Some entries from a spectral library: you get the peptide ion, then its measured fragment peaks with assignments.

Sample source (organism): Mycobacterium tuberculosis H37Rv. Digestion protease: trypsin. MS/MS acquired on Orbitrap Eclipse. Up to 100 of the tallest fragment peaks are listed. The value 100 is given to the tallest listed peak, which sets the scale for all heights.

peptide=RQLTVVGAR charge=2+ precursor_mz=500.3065
(110.071,9)
(112.076,16)
(115.639,7)
(120.081,10)
(129.065,11)
(129.102,30)
(130.086,11)
(132.506,9)
(136.076,27)
(138.068,10)
(141.102,8)
(147.113,14)
(155.082,11)
(157.109,19) = y1-H2O+
(157.133,20)
(158.093,21) = y1-NH3+
(173.092,14)
(173.128,43)
(175.119,77) = y1+
(181.665,35)
(186.123,11)
(201.124,9)
(214.120,21)
(225.515,9)
(229.131,16) = y2-NH3+
(249.160,12)
(285.156,38)
(286.151,10) = y3-NH3+
(296.184,71)
(302.116,10)
(334.199,68)
(343.202,15)
(384.228,21)
(478.300,18)
(490.738,12)
(491.795,100) = precursor-NH3++
(520.244,14)
(598.377,18) = b5+
(685.399,34)
(697.435,18) = b6+
(735.385,19)
(736.319,18)
(754.455,12) = b7+
(797.492,19)
(800.422,39)
(815.445,12)
(825.498,19) = b8+
(843.508,36) = y8+
(883.366,13)
(940.568,16)
ID confidence: firm, 99%

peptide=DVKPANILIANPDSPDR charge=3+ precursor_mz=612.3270
(110.071,3)
(120.081,2)
(126.042,1)
(129.102,8)
(130.086,3)
(136.075,3)
(147.113,7)
(155.082,2)
(158.093,1) = y1-NH3+
(166.061,1)
(169.097,2)
(173.128,1)
(175.119,7) = y1+
(181.652,4)
(181.672,3)
(183.077,1)
(185.165,3)
(187.108,1) = a2+
(215.138,2)
(226.117,5)
(239.115,2)
(242.186,6)
(252.944,1)
(254.114,44)
(260.197,40)
(267.109,3)
(272.172,1)
(279.840,1)
(281.049,1)
(283.141,1)
(303.176,1)
(325.188,5) = b3-H2O+
(343.662,2) = y6++
(347.281,1)
(353.144,2)
(353.183,100)
(355.069,4)
(357.069,7)
(359.266,11)
(369.714,2) = b7++
(374.650,2)
(383.653,3)
(396.225,2)
(426.254,2) = b8++
(430.836,1)
(438.273,3)
(442.159,2)
(466.268,8)
(474.233,9) = y4+
(488.261,2)
(509.306,2) = b10-H2O++
(523.749,2)
(524.325,2)
(530.262,2)
(555.750,6)
(589.275,4)
(602.343,2)
(603.277,2)
(603.786,3)
(608.304,2) = b6-NH3+
(625.334,7) = b6+
(637.407,3)
(640.775,2)
(668.300,1) = y6-H2O+
(676.296,2)
(686.314,11) = y6+
(738.419,11) = b7+
(755.344,2)
(774.413,2)
(800.361,7) = y7+
(803.400,2)
(811.329,2)
(815.441,3)
(816.436,3)
(817.452,2)
(818.393,2)
(819.285,2)
(821.302,3)
(851.503,6) = b8+
(860.419,2)
(871.391,6) = y8+
(884.561,2)
(919.376,2)
(957.463,8)
(984.483,4) = y9+
(1068.470,1)
(1464.586,2)
ID confidence: firm, 99%

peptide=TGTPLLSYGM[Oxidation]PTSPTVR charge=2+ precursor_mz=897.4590
(113.071,6)
(113.484,5)
(127.039,11)
(129.102,35)
(133.065,23)
(151.368,6)
(153.469,7)
(156.066,7)
(169.053,7)
(175.119,16) = y1+
(181.657,24)
(183.149,40)
(208.718,7)
(211.144,52)
(216.098,10)
(232.140,9)
(242.187,11)
(244.866,7)
(260.124,11) = b3+
(268.238,8)
(278.169,8)
(278.669,9)
(294.182,11) = int. TPL-H2O
(312.191,14) = int. TPL
(313.156,8)
(324.227,25) = int. PLL
(328.187,9)
(369.214,8) = int. GTPL
(393.250,8)
(452.251,26) = b5-H2O+
(470.264,16) = b5+
(472.290,26) = y4+
(484.315,9)
(547.328,11)
(548.348,8)
(559.316,14) = y5+
(565.336,26) = b6-H2O+
(583.347,11) = b6+
(723.348,16)
(736.397,12)
(740.390,9) = y7-NH3+
(757.422,100) = y7+
(767.907,27) = y14++
(768.408,37) = y14++ M+1
(815.438,16) = b8-H2O+
(840.461,14) = y8-CH4SO+
(841.427,11)
(842.675,10)
(851.408,12)
(888.931,13)
(889.434,20)
(961.478,58) = y9+
(980.447,22)
(1060.540,46) = y10-CH4SO+
(1111.492,38)
(1124.546,36) = y10+
(1142.601,10)
(1147.574,82) = y11-CH4SO+
(1182.526,40)
(1183.513,15)
(1211.575,82) = y11+
(1213.566,15)
(1260.657,36) = y12-CH4SO+
(1311.568,32)
(1313.556,9)
(1324.669,24) = y12+
(1326.654,11)
(1373.714,9)
(1424.675,13)
ID confidence: firm, 99%